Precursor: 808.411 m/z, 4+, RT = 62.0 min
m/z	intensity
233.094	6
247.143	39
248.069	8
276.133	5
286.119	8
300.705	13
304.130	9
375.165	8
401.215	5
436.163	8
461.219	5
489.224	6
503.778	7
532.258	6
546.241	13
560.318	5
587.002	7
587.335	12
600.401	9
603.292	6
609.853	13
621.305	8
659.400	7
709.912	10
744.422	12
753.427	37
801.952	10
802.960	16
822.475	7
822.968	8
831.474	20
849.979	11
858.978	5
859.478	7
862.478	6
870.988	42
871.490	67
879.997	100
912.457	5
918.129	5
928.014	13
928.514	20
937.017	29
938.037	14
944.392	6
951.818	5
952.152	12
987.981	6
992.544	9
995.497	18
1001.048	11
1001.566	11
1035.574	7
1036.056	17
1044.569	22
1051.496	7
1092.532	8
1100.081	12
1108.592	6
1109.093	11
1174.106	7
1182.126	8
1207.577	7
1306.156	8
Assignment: FVMTAASC[+57.0215]FQSQNPGVSTVVLGAYDLRRR [near certain, 99%]
Chemical formula: C140H224N42O42S2
Protein match: Azurocidin (AZU1, P20160)
Residues: 61-89
Protein's organism: Homo sapiens
Observed mass: 3229.615 Da
Annotated peaks:
233.094	6	internal MT
247.143	39	b2
248.069	8	internal SC[+57.0215]
276.133	5	internal FQ
286.119	8	internal MTA-H2O
300.705	13	y4²⁺
304.130	9	internal MTA
375.165	8	internal MTAA
401.215	5	unassigned
436.163	8	internal C[+57.0215]FQ
461.219	5	b4-H2O
489.224	6	unassigned
503.778	7	y8²⁺
532.258	6	b5-H2O
546.241	13	unassigned
560.318	5	y9²⁺
587.002	7	y16³⁺
587.335	12	y16³⁺ iso1
600.401	9	y4
603.292	6	b6-H2O
609.853	13	y10²⁺
621.305	8	b6
659.400	7	unassigned
709.912	10	y12²⁺
744.422	12	y13-H2O²⁺
753.427	37	y13²⁺
801.952	10	unassigned
802.960	16	y14²⁺
822.475	7	y15-H2O²⁺
822.968	8	unassigned
831.474	20	y15²⁺
849.979	11	unassigned
858.978	5	unassigned
859.478	7	unassigned
862.478	6	unassigned
870.988	42	y16-H2O²⁺
871.490	67	y16-NH3²⁺
879.997	100	y16²⁺
912.457	5	unassigned
918.129	5	y25³⁺
928.014	13	y17-H2O²⁺
928.514	20	y17-NH3²⁺
937.017	29	y17²⁺
938.037	14	unassigned
944.392	6	unassigned
951.818	5	y26³⁺
952.152	12	y26³⁺ iso1
987.981	6	unassigned
992.544	9	y18-NH3²⁺
995.497	18	y27³⁺
1001.048	11	y18²⁺
1001.566	11	unassigned
1035.574	7	unassigned
1036.056	17	y19-NH3²⁺
1044.569	22	y19²⁺
1051.496	7	unassigned
1092.532	8	unassigned
1100.081	12	y20-NH3²⁺
1108.592	6	y20²⁺
1109.093	11	y20²⁺ iso1
1174.106	7	unassigned
1182.126	8	y21²⁺
1207.577	7	unassigned
1306.156	8	unassigned

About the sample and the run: The sample is from Homo sapiens. Conditions of this sample: material: urine; method: MStern blot, Q Exactive, 75 min gradient, DDA. Protein cleavage by trypsin. Frag. method: HCD.